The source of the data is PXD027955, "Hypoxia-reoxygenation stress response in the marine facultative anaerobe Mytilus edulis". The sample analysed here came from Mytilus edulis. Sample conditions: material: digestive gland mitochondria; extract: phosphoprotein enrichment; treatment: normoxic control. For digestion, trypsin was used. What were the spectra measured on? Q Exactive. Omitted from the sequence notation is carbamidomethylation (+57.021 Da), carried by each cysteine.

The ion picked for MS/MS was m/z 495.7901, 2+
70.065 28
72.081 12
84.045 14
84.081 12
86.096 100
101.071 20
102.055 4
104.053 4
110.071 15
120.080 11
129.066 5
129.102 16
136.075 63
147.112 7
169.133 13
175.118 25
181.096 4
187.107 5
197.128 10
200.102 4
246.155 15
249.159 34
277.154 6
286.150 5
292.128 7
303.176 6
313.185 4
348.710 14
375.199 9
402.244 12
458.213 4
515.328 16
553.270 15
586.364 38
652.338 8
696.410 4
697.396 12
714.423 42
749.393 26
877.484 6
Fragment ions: 175.118 y1+ +R; 303.176 y2+ +Q; 402.244 y3+ +V; 515.328 y4+ +I; 586.364 y5+ +A; 714.423 y6+ +Q; 877.484 y7+ +Y; 277.154 b2+ +LY; 286.150 y2-NH3+; 697.396 y6-NH3+; 249.159 a2+; 200.102 int. QA; 292.128 int. YQ; 313.185 int. QAI; 72.081 immonium V; 84.045 immonium Q-NH3; 86.096 immonium L/I; 101.071 immonium Q; 136.075 immonium Y
Putative peptide: LYQAIVQR, almost certain
Modifications: none
Formula: C45H75N13O12
Theoretical neutral mass: 989.5658 Da
Precursor mass error: -0.2 ppm
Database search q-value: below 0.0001